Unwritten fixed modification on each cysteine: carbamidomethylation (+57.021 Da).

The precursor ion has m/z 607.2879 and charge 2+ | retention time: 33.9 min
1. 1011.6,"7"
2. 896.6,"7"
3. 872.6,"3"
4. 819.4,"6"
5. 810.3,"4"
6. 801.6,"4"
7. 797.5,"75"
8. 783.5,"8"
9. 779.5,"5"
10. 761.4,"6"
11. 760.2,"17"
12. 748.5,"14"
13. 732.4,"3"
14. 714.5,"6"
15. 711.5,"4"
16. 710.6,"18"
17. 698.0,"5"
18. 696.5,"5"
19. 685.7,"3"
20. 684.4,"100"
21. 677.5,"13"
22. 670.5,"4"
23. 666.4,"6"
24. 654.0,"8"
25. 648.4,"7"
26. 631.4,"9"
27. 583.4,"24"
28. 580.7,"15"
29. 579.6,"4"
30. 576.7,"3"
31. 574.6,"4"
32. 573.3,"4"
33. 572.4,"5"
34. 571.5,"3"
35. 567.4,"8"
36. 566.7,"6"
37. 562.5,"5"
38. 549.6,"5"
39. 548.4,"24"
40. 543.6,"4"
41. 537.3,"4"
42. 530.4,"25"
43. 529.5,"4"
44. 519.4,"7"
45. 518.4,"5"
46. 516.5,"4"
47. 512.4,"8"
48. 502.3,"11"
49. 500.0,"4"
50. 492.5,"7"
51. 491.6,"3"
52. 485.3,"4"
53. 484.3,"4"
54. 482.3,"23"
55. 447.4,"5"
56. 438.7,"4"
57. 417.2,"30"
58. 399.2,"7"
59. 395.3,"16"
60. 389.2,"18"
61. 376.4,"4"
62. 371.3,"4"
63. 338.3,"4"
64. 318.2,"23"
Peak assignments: 684.4 (y6+), 797.5 (y7+), 417.2 (b4+), 530.4 (b5+), 583.4 (y5+), 482.3 (y4+), 318.2 (b3+), 389.2 (a4+), 395.3 (y3+), 502.3 (a5+), 631.4 (b6+), 512.4 (b5-H2O+), 896.6 (y8+), 399.2 (b4-H2O+), 1011.6 (y9+), 666.4 (y6-H2O+), 714.5 (b7-H2O+), 779.5 (y7-H2O+), 338.3 (y2+), 732.4 (b7+)
Sequence: SDDVITTSGYR, probability 99%
Formula: C50H80N14O21; Calculated monoisotopic mass: 1212.5622 Da; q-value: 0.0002

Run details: Digest: trypsin. MS2 resolution: low (0.5 m/z tolerance).